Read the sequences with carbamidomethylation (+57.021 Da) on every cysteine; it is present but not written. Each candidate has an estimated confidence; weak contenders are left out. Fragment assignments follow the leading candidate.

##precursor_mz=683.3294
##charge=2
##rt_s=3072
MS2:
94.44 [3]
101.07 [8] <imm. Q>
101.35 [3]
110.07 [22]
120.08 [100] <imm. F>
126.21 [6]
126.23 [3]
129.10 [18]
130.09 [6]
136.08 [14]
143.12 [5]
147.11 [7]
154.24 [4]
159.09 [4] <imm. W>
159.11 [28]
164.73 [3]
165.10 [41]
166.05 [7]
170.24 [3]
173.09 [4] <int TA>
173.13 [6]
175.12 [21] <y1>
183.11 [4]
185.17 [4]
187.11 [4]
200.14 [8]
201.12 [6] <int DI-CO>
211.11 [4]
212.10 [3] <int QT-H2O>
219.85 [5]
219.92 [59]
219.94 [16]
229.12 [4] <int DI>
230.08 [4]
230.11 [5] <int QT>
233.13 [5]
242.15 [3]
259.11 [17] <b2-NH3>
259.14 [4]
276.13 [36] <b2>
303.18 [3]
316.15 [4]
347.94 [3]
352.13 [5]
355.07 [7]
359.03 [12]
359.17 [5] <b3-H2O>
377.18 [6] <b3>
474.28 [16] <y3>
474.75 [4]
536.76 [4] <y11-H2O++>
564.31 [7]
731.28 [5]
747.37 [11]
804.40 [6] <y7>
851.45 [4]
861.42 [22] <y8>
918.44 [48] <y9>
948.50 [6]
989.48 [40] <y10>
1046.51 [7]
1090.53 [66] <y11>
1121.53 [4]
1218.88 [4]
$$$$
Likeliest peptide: FQTAGGGASDIWR (0.99)
Formula: C60H88N18O19; Monoisotopic mass: 1364.6473 Da; Share of listed intensity explained: 52%; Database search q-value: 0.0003; From protein: RE37995p (mIF2, Q8MS23); Taxon: Drosophila melanogaster; Order not shown by the fragments: F1-Q2, G7-D10, I11-W12

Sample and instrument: Sample: Drosophila melanogaster. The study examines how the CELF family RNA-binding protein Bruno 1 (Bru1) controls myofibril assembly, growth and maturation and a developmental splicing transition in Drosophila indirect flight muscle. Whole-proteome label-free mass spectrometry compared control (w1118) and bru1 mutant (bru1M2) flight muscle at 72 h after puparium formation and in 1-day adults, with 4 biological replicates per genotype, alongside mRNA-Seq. Sample conditions: material: flight muscle. Proteolytic enzyme: trypsin. Acquired on Q Exactive HF with HCD.